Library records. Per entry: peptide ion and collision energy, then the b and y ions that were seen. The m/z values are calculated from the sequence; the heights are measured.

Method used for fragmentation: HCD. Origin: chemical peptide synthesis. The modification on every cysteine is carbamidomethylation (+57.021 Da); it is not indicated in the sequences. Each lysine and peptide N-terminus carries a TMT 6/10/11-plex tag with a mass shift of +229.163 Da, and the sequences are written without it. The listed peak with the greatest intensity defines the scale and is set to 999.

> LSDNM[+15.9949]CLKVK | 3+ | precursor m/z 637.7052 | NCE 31
343.254: I = 333 (b1)
376.276: I = 333 (y1)
545.313: I = 999 (b3)
683.901: I = 999 (y7^2)
784.931: I = 666 (y9^2)

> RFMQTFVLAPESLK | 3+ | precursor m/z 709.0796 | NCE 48
193.639: I = 60 (b1^2)
267.173: I = 50 (b2^2)
332.694: I = 70 (b3^2)
376.276: I = 999 (y1)
386.271: I = 160 (b1)
396.723: I = 340 (b4^2)
401.747: I = 20 (y5^2)
447.247: I = 589 (b5^2)
489.360: I = 250 (y2)
520.781: I = 460 (b6^2)
533.340: I = 30 (b2)
570.315: I = 120 (b7^2)
576.392: I = 579 (y3)
626.857: I = 20 (b8^2)
664.380: I = 120 (b3)
705.434: I = 250 (y4)
775.424: I = 190 (b11^2)
792.439: I = 90 (b4)
802.487: I = 260 (y5)
873.524: I = 50 (y6)
875.482: I = 110 (b13^2)
893.486: I = 140 (b5)
1040.555: I = 150 (b6)
1139.623: I = 50 (b7)

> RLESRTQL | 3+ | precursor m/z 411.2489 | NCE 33
132.102: I = 397 (y1)
193.639: I = 346 (b1^2)
250.181: I = 51 (b2^2)
314.703: I = 333 (b3^2)
358.219: I = 577 (b4^2)
386.271: I = 64 (b1)
436.269: I = 115 (b5^2)
486.793: I = 999 (b6^2)
517.309: I = 64 (y4)
550.822: I = 51 (b7^2)
604.341: I = 410 (y5)
733.384: I = 179 (y6)
846.468: I = 102 (y7)

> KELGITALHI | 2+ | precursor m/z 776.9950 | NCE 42
269.161: I = 999 (y2)
382.245: I = 60 (y3)
500.334: I = 470 (b5^2)
550.858: I = 929 (b6^2)
586.376: I = 440 (b7^2)
587.428: I = 220 (b1)
642.918: I = 80 (b8^2)
716.471: I = 270 (b2)
829.555: I = 130 (b3)
886.576: I = 310 (b4)
999.660: I = 230 (b5)
1100.708: I = 260 (b6)
1171.745: I = 250 (b7)
1284.829: I = 50 (b8)

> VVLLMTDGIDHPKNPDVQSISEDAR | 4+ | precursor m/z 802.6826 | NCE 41
175.119: I = 230 (y1)
246.156: I = 999 (y2)
329.239: I = 360 (b1)
361.183: I = 80 (y3)
428.307: I = 470 (b2)
490.226: I = 30 (y4)
541.391: I = 759 (b3)
577.258: I = 130 (y5)
626.702: I = 10 (b13^3)
654.475: I = 619 (b4)
664.717: I = 20 (b14^3)
690.342: I = 70 (y6)
712.394: I = 30 (b11^2)
735.410: I = 50 (b16^3)
768.433: I = 10 (b17^3)
777.374: I = 150 (y7)
785.516: I = 180 (b5)
844.444: I = 30 (y13^2)
886.563: I = 50 (b6)
892.971: I = 170 (y14^2)
905.432: I = 90 (y8)
961.500: I = 30 (y15^2)
1001.590: I = 110 (b7)
1004.501: I = 170 (y9)
1058.612: I = 110 (b8)
1119.528: I = 20 (y10)
1171.696: I = 20 (b9)
1216.580: I = 100 (y11)
1286.723: I = 80 (b10)
1330.623: I = 40 (y12)

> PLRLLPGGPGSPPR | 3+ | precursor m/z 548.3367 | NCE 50
175.119: I = 999 (y1)
272.172: I = 230 (y2)
298.708: I = 864 (b3^2)
305.669: I = 38 (y6^2)
327.223: I = 77 (b1)
355.250: I = 135 (b4^2)
369.224: I = 615 (y3)
411.792: I = 192 (b5^2)
440.307: I = 749 (b2)
456.257: I = 154 (y4)
460.318: I = 38 (b6^2)
488.829: I = 269 (b7^2)
513.278: I = 346 (y5)
517.340: I = 730 (b8^2)
565.866: I = 154 (b9^2)
594.377: I = 269 (b10^2)
596.408: I = 135 (b3)
610.331: I = 269 (y6)
637.893: I = 38 (b11^2)
667.352: I = 192 (y7)
709.492: I = 77 (b4)
724.374: I = 538 (y8)
821.426: I = 845 (y9)
822.576: I = 58 (b5)
934.510: I = 154 (y10)
976.651: I = 38 (b7)
1033.672: I = 211 (b8)
1047.595: I = 135 (y11)

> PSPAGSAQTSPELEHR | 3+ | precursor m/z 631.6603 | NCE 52
175.119: I = 659 (y1)
312.178: I = 410 (y2)
327.223: I = 30 (b1)
390.704: I = 20 (y6^2)
414.255: I = 999 (b2)
441.220: I = 120 (y3)
511.308: I = 30 (b3)
554.305: I = 150 (y4)
582.345: I = 390 (b4)
639.366: I = 480 (b5)
683.347: I = 100 (y5)
726.398: I = 400 (b6)
780.400: I = 180 (y6)
797.435: I = 110 (b7)
867.432: I = 50 (y7)
925.494: I = 30 (b8)
968.480: I = 30 (y8)

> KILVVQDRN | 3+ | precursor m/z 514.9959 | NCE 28
133.061: I = 190 (y1)
289.162: I = 649 (y2)
294.218: I = 450 (b1^2)
350.760: I = 470 (b2^2)
407.302: I = 689 (b3^2)
456.836: I = 639 (b4^2)
506.370: I = 450 (b5^2)
532.247: I = 100 (y4)
570.399: I = 250 (b6^2)
627.913: I = 999 (b7^2)
631.316: I = 180 (y5)
730.384: I = 240 (y6)
843.468: I = 120 (y7)
956.552: I = 70 (y8)

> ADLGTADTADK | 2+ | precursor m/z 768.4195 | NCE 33
301.207: I = 180 (b1)
376.276: I = 999 (y1)
416.234: I = 739 (b2)
491.303: I = 130 (y2)
529.318: I = 200 (b3)
562.340: I = 90 (y3)
586.340: I = 110 (b4)
663.387: I = 470 (y4)
687.387: I = 100 (b5)
758.425: I = 80 (b6)
778.414: I = 110 (y5)
849.452: I = 110 (y6)
873.452: I = 490 (b7)
950.499: I = 90 (y7)
974.499: I = 70 (b8)
1007.521: I = 250 (y8)
1045.536: I = 60 (b9)
1120.605: I = 240 (y9)
1160.563: I = 430 (b10)
1235.632: I = 130 (y10)

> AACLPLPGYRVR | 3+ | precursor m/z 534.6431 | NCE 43
175.119: I = 200 (y1)
274.187: I = 40 (y2)
301.207: I = 110 (b1)
372.244: I = 280 (b2)
374.217: I = 230 (y6^2)
430.288: I = 20 (y3)
479.285: I = 50 (y8^2)
532.275: I = 999 (b3)
593.352: I = 10 (y4)
645.359: I = 509 (b4)
650.373: I = 30 (y5)
651.361: I = 30 (y11^2)
664.871: I = 10 (b10^2)
742.412: I = 20 (b5)
747.426: I = 250 (y6)
855.496: I = 20 (b6)
860.510: I = 20 (y7)
957.563: I = 60 (y8)